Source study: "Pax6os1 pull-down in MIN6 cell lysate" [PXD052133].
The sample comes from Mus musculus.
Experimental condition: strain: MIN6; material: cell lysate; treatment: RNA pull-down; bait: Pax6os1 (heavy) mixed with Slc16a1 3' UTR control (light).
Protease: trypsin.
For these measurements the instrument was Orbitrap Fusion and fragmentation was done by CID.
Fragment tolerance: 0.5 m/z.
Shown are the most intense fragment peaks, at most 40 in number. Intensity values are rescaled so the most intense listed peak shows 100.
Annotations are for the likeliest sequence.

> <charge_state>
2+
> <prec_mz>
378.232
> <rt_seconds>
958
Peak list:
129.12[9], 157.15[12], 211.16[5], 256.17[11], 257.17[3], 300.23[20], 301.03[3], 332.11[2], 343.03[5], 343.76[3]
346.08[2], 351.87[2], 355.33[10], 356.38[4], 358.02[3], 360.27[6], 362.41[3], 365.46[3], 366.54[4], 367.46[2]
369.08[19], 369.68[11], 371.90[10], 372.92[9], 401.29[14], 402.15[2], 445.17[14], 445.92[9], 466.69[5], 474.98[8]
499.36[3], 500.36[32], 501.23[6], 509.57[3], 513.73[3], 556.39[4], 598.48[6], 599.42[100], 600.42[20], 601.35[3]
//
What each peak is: 599.42 = y5; 500.36 = y4; 300.23 = y5++; 600.42 = y5 13C; 369.08 = prec-H2O++; 401.29 = y3; 157.15 = b2; 256.17 = b3; 355.33 = b4; 129.12 = a2; 501.23 = y4 13C; 601.35 = b6; 402.15 = y3 13C
Candidates, best first:
* GVVVVM[+15.9949]K[+8.0142] (high, 98%)
PTMs: oxidation on M6 and a heavy SILAC label on K7 | Explained intensity: 66% | Cleavages seen: 4 of 6 | Source protein: Large ribosomal subunit protein eL28 (Rpl28, P41105) | Order not fixed by the main ion series: G1-V2, V5-M6